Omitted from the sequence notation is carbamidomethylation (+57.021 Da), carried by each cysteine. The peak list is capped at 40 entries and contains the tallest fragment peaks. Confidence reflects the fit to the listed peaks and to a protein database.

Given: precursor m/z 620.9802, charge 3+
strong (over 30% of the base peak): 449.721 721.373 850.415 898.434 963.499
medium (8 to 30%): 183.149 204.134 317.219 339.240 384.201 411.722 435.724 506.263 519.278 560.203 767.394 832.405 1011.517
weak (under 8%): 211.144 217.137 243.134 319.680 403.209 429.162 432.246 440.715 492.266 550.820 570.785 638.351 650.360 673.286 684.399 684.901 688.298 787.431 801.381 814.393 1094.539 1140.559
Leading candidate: PLKPSDEMIETTSDLGK (prob. 0.99)
Chemical formula: C79H133N19O30S
Monoisotopic mass: 1859.9186 Da
Explained intensity: 84%
Measured neutral mass: 1859.919 Da
What each peak is:
a2: 183.149
y2: 204.134
b2: 211.144
internal IE: 243.134
y3: 317.219
b6(2+): 319.680
b3: 339.240
b7(2+): 384.201
internal PSDE: 429.162
y4: 432.246
b8-H2O(2+): 440.715
b8(2+): 449.721
b9(2+): 506.263
y5: 519.278
internal PSDEM: 560.203
b10(2+): 570.785
b6: 638.351
internal PSDEMI: 673.286
y7: 721.373
b7: 767.394
y8-H2O: 832.405
y8: 850.415
b8: 898.434
y9: 963.499
b9: 1011.517
y10: 1094.539
b10: 1140.559

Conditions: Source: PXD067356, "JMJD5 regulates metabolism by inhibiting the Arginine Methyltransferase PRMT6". Species in the dataset: Homo sapiens and Mus musculus. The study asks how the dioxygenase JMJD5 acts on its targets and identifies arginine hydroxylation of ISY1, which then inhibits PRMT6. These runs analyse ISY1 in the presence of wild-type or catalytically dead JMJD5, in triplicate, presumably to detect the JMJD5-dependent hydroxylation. Proteins were proteolysed with trypsin. Instrument: Orbitrap Fusion Lumos (fragmentation by HCD).